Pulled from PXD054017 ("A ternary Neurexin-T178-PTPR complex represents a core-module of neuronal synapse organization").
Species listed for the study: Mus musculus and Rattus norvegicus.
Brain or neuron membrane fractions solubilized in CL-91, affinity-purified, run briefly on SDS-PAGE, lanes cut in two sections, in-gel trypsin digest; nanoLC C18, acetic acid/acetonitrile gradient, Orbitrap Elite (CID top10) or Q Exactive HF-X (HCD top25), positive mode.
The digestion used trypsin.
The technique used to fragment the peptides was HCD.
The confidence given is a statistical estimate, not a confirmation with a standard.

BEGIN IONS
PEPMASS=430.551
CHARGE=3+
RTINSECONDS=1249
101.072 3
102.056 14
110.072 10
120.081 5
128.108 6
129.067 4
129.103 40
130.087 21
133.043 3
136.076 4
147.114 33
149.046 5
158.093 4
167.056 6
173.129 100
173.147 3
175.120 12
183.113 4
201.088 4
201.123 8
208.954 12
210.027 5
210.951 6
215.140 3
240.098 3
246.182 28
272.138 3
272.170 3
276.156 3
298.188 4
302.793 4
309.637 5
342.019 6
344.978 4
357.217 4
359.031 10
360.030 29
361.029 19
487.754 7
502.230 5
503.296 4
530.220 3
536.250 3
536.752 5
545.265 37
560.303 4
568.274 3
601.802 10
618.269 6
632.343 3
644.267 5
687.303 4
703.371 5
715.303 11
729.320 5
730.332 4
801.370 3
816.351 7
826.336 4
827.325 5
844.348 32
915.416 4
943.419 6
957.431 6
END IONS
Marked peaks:
  147.114 y1
  246.182 y2
  560.303 y5
  487.754 y8^2
  545.265 y9^2
  601.802 y10^2
  201.123 b2
  730.332 b6
  915.416 b8
  129.103 y1-H2O
  130.087 y1-NH3
  357.217 y3-H2O
  272.138 y5-NH3^2
  801.370 y7-NH3
  536.250 y9-H2O^2
  536.752 y9-NH3^2
  183.113 b2-H2O
  173.129 a2
  201.088 int. AE
  530.220 int. DREE
  102.056 E immonium
Assignment: SLDREENAEVK (0.99)
Calculated monoisotopic mass: 1288.6259 Da | Bond coverage: 7 of 10 | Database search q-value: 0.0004 | Precursor neutral mass: 1288.631 Da | Residues the ladder does not order: R4-E6, N7-A8